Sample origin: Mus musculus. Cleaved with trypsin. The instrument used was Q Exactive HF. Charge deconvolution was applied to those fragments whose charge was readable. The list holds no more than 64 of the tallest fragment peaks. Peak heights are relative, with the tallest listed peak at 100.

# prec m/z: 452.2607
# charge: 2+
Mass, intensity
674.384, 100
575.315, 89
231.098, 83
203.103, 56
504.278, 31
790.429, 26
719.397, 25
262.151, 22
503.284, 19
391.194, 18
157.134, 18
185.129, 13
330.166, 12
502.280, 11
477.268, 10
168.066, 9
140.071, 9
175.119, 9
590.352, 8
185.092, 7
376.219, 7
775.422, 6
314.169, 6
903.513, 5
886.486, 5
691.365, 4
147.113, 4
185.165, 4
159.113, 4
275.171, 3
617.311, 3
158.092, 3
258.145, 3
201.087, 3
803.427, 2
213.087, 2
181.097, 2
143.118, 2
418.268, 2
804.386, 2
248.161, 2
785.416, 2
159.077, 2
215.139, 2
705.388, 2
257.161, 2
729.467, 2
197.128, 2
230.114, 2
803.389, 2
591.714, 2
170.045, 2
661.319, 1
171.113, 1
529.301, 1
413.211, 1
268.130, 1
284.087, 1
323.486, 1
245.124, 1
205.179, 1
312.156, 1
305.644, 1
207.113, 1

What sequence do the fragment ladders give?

Precursor (2+) at m/z 452.2607: neutral mass 902.507 Da.

Start at 19.018 (water plus a proton) and follow the y series from the C-terminus:
y1 147.113: +128.095 = K
y2 275.171: +128.058 = Q
y3 376.219: +101.048 = T
y4 477.268: +101.049 = T
y5 590.352: +113.084 = L/I
y6 719.397: +129.045 = E
y7 790.429: +71.032 = A
Last y ion to MH+: 113.09 = L/I

b fragments, read from the N-terminus, starting with one proton (1.007):
b2 185.129: +184.122 = a gap that could be A + L/I
b3 314.169: +129.040 = E

With a calculated mass of 902.507 Da, IAEITTQK is the matched peptide. Caveat: nothing in these steps tells L from I.

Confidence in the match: high
Peak labels:
y7 790.43
y6 719.40
a2 157.13
b2 185.13
y4 477.27
y5 590.35
y3 376.22
b3 314.17
parent 903.51
y1 147.11
y2 275.17
y2-NH3 258.15
y2-H2O 257.16